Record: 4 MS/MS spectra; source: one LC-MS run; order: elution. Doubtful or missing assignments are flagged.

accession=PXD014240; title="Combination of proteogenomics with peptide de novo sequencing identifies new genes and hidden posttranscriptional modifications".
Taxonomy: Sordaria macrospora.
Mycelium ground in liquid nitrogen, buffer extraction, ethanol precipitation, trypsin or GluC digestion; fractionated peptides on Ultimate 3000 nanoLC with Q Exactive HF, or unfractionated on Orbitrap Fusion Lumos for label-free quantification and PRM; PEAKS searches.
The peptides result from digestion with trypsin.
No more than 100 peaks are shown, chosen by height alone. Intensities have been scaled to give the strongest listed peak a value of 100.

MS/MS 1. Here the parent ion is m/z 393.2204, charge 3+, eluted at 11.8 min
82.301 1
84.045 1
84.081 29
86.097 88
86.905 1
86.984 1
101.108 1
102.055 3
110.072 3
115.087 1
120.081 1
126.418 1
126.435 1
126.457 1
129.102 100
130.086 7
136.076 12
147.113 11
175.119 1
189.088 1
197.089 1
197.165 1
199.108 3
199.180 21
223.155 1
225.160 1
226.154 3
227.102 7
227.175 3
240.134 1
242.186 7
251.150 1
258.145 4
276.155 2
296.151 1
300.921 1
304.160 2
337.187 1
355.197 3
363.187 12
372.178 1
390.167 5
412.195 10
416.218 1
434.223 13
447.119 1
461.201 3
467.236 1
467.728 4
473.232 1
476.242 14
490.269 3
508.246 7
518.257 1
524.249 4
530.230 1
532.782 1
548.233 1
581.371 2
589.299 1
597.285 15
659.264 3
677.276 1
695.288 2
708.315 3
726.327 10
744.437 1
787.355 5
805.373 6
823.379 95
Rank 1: LIKPEYASEK - 99%
Calculated monoisotopic mass: 1176.6390 Da
Matched intensity: 91%
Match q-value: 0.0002
Measured neutral mass: 1176.639 Da
Order not fixed by the main ion series: none
Annotated peaks: 147.113 is y1, 276.155 is y2, 363.187 is y3, 434.223 is y4, 597.285 is y5, 726.327 is y6, 823.379 is y7, 412.195 is y7^2, 476.242 is y8^2, 532.782 is y9^2, 227.175 is b2, 581.371 is b5, 744.437 is b6, 129.102 is y1-H2O, 130.086 is y1-NH3, 258.145 is y2-H2O, 416.218 is y4-H2O, 708.315 is y6-H2O, 805.373 is y7-H2O, 467.236 is y8-H2O^2, 467.728 is y8-NH3^2, 199.180 is a2, 199.108 is PE-CO internal, 226.154 is KP internal, 227.102 is PE internal, 242.186 is IK internal, 337.187 is KPE-H2O internal, 355.197 is KPE internal, 390.167 is PEY internal, 461.201 is PEYA internal, 518.257 is KPEY internal, 548.233 is PEYAS internal, 677.276 is PEYASE internal, 84.045 is Imm-E-H2O, 84.081 is Imm-K-NH3, 86.097 is Imm-L/I, 101.108 is Imm-K, 102.055 is Imm-E, 136.076 is Imm-Y

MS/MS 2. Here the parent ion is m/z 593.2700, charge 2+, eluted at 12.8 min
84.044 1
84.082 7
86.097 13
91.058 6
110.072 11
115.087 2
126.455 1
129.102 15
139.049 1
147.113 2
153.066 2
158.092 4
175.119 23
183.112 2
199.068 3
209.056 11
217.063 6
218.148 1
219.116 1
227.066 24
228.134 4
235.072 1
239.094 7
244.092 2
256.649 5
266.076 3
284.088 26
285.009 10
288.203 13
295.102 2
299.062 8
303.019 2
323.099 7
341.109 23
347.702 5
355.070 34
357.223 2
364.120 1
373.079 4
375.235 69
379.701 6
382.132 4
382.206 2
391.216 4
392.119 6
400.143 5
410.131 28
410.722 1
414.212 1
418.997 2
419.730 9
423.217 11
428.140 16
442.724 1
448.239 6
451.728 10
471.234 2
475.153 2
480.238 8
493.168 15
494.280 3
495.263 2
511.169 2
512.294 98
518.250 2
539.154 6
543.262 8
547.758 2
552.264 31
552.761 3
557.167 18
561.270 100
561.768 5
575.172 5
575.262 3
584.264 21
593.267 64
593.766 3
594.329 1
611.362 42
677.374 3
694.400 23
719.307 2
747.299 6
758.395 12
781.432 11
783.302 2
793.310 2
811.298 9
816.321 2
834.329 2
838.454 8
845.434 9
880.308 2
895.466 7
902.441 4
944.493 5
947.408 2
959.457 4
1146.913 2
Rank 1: EN[Ammonia-loss]GGSM[Oxidation]VHSLR - 75% or something else - 25%
Measured neutral mass: 1184.525 Da
Annotated peaks: 175.119 is y1, 288.203 is y2, 375.235 is y3, 512.294 is y4, 611.362 is y5, 758.395 is y6, 379.701 is y6^2, 845.434 is y7, 423.217 is y7^2, 902.441 is y8, 451.728 is y8^2, 480.238 is y9^2, 227.066 is b2, 284.088 is b3, 341.109 is b4, 428.140 is b5, 575.172 is b6, 811.298 is b8, 158.092 is y1-NH3, 357.223 is y3-H2O, 494.280 is y4-H2O, 495.263 is y4-NH3, 694.400 is y6-CH4SO, 347.702 is y6-CH4SO^2, 781.432 is y7-CH4SO, 391.216 is y7-CH4SO^2, 414.212 is y7-H2O^2, 838.454 is y8-CH4SO, 419.730 is y8-CH4SO^2, 442.724 is y8-H2O^2, 448.239 is y9-CH4SO^2, 471.234 is y9-H2O^2, 209.056 is b2-H2O, 266.076 is b3-H2O, 323.099 is b4-H2O, 410.131 is b5-H2O, 557.167 is b6-H2O, 747.299 is b8-CH4SO, 199.068 is a2, 400.143 is a5, 783.302 is a8, 561.270 is precursor-CH4SO^2, 584.264 is precursor-H2O^2, 593.267 is precursor^2, 217.063 is SM[Oxidation]-H2O internal, 235.072 is SM[Oxidation] internal, 84.044 is Imm-E-H2O, 86.097 is Imm-L/I, 110.072 is Imm-H, 561.768 is precursor-CH4SO^2+i, 593.766 is precursor^2+i

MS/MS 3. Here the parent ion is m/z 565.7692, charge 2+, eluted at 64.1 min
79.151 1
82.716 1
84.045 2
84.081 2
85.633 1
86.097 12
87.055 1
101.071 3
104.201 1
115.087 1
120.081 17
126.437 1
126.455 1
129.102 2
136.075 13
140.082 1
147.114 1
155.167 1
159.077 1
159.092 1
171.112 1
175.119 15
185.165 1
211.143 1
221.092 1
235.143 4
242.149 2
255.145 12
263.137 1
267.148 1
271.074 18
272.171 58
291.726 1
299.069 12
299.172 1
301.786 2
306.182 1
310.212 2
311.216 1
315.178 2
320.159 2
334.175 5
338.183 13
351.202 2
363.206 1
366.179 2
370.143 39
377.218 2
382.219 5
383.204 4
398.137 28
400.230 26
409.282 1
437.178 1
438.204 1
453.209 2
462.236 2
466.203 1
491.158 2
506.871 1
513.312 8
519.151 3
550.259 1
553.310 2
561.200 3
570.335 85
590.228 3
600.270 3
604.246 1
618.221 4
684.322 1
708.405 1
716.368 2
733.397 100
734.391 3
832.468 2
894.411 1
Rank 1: C[Trioxidation]FVYGLQPR - 85% or something else - 15%
Calculated monoisotopic mass: 1129.5226 Da
Matched intensity: 88%
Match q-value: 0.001
Measured neutral mass: 1129.524 Da
Order not fixed by the main ion series: C1-F2
Annotated peaks: 175.119 is y1, 272.171 is y2, 400.230 is y3, 513.312 is y4, 570.335 is y5, 733.397 is y6, 832.468 is y7, 299.069 is b2, 398.137 is b3, 561.200 is b4, 618.221 is b5, 255.145 is y2-NH3, 382.219 is y3-H2O, 383.204 is y3-NH3, 553.310 is y5-NH3, 716.368 is y6-NH3, 271.074 is a2, 370.143 is a3, 590.228 is a5, 171.112 is GL internal, 221.092 is YG internal, 235.143 is VY-CO internal, 242.149 is LQ internal, 263.137 is VY internal, 299.172 is GLQ internal, 320.159 is VYG internal, 334.175 is YGL internal, 462.236 is YGLQ internal, 84.045 is Imm-Q-NH3, 86.097 is Imm-L/I, 101.071 is Imm-Q, 120.081 is Imm-F, 136.075 is Imm-Y

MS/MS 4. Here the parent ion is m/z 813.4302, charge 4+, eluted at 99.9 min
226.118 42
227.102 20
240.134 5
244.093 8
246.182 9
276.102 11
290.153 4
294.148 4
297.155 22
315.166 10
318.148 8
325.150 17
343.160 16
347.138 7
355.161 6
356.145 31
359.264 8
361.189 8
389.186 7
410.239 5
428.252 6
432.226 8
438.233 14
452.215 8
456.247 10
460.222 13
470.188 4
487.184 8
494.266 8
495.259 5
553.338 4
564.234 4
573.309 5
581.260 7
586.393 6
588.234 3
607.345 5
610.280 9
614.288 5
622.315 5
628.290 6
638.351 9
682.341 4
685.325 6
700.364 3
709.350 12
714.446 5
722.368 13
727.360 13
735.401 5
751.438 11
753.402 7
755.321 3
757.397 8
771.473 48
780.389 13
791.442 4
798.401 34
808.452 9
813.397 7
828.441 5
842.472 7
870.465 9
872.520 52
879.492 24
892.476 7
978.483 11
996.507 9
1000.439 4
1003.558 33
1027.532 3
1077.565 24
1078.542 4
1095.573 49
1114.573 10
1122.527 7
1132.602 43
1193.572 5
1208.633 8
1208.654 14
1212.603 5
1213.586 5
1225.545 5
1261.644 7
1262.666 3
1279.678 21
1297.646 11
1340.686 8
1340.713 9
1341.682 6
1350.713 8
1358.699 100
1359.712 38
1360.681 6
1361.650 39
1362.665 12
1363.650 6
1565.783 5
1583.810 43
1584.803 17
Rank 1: EGGVLGDVAPTVLAAM[Oxidation]GLPQPEEMTGQNLLVK - 90%
Calculated monoisotopic mass: 3249.6625 Da
Matched intensity: 71%
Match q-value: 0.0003
Measured neutral mass: 3249.692 Da
Order not fixed by the main ion series: E1-G3, G6-D7, P10-T11, M16-L18, P19-Q20, N28-L29, V31-K32
Annotated peaks: 246.182 is y2, 359.264 is y3, 586.393 is y5, 714.446 is y6, 771.473 is y7, 872.520 is y8, 1003.558 is y9, 1132.602 is y10, 1261.644 is y11, 1358.699 is y12, 1583.810 is y14, 1078.542 is y20^2, 1262.666 is y24^2, 244.093 is b3, 343.160 is b4, 456.247 is b5, 628.290 is b7, 727.360 is b8, 798.401 is b9, 996.507 is b11, 1095.573 is b12, 1208.654 is b13, 1279.678 is b14, 1350.713 is b15, 428.252 is y8-NH3^2, 622.315 is y11-H2O^2, 1340.686 is y12-H2O, 1565.783 is y14-H2O, 325.150 is b4-H2O, 438.233 is b5-H2O, 495.259 is b6-H2O, 610.280 is b7-H2O, 709.350 is b8-H2O, 780.389 is b9-H2O, 978.483 is b11-H2O, 1077.565 is b12-H2O, 315.166 is a4, 226.118 is PQ internal, 227.102 is PE internal, 276.102 is AM[Oxidation]G internal, 318.148 is M[Oxidation]GL internal, 347.138 is AAM[Oxidation]G internal, 355.161 is QPE internal, 356.145 is PEE internal, 389.186 is AM[Oxidation]GL internal, 452.215 is PQPE internal, 487.184 is PEEM internal, 553.338 is PTVLAA internal, 581.260 is PQPEE internal, 588.234 is PEEMT internal, 1341.682 is y12-H2O+i, 1359.712 is y12+i, 1584.803 is y14+i